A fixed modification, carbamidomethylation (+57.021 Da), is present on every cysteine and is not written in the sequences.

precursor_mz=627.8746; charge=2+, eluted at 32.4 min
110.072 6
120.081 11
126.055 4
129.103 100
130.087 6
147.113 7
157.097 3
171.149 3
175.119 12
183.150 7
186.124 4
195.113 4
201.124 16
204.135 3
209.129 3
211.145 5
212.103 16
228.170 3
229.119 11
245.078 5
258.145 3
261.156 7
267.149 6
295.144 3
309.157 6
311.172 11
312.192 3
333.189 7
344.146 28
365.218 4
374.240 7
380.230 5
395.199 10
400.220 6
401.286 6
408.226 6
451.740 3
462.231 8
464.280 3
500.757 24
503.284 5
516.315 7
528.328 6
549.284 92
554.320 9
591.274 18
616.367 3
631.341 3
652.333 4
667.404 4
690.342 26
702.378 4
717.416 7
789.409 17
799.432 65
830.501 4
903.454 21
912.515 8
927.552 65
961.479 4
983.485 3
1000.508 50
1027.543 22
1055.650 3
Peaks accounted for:
147.113: y1 +K
204.135: y2 +G
261.156: y3 +G
374.240: y4 +L
503.284: y5 +E
616.367: y6 +L
717.416: y7 +T
830.501: y8 +I
927.552: y9 +P
464.280: y9++
1055.650: y10 +K
528.328: y10++
129.103: y1-H2O
130.087: y1-NH3
186.124: y2-H2O
311.172: b3-NH3
408.226: b4-NH3
Candidate: [Carbamyl]-GVKPITLELGGK
Confidence in the match: 85%
Also possible: other (confidence 15%)
Chemical formula: C56H99N15O17
Calculated monoisotopic mass: 1253.7343 Da
Precursor error: +0.2 ppm
Share of listed intensity explained: 30%
Backbone bonds with an ion: 10 of 11
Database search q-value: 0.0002
Measured neutral mass: 1253.735 Da
Order taken from the database: G1-V2

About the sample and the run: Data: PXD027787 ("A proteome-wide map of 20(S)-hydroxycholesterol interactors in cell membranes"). Source organism: Mus musculus. Conditions of this sample: strain: NIH3T3; material: cell lysate; extract: biotinylated 20(S)-hydroxycholesterol probe pulldown. Protease: trypsin. Precursors were fragmented using HCD.